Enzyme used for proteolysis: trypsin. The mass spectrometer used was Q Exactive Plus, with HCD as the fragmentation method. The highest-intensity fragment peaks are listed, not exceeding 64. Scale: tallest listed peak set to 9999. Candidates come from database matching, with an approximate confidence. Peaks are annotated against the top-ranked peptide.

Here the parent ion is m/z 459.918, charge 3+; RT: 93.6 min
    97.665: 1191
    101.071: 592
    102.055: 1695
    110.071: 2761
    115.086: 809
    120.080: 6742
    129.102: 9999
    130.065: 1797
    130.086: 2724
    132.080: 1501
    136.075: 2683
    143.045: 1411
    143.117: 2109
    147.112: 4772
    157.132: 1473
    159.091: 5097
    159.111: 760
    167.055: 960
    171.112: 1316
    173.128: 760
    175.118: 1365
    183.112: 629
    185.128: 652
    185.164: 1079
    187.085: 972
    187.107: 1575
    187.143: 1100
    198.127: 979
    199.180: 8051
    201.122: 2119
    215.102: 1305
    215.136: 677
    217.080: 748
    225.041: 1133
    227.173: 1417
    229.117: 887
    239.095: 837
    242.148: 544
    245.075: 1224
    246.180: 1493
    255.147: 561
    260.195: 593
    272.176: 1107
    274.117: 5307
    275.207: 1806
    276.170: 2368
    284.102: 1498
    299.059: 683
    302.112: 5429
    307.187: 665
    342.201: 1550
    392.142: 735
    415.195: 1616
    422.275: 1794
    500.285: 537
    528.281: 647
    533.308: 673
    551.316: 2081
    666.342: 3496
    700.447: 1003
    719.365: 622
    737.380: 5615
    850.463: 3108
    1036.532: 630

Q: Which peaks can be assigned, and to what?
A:
- 147.11: y1 +K
- 275.21: y2 +K
- 422.28: y3 +F
- 551.32: y4 +E
- 666.34: y5 +D
- 737.38: y6 +A
- 850.46: y7 +L
- 1036.53: y8 +W
- 227.17: b2 +II
- 342.20: b3 +D
- 528.28: b4 +W
- 129.10: y1-H2O
- 130.09: y1-NH3
- 533.31: y4-H2O
- 719.37: y6-H2O
- 199.18: a2
- 500.29: a4
- 157.13: int LA-CO
- 185.13: int LA
- 201.12: int ID-CO
- 217.08: int DE-CO
- 229.12: int ID
- 245.08: int DE
- 274.12: int DW-CO
- 276.17: int FK
- 302.11: int DW
- 392.14: int DEF
- 415.20: int IDW
- 102.06: E immonium
- 120.08: F immonium
- 159.09: W immonium

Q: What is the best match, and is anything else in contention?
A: IIDWLADEFKK (99%)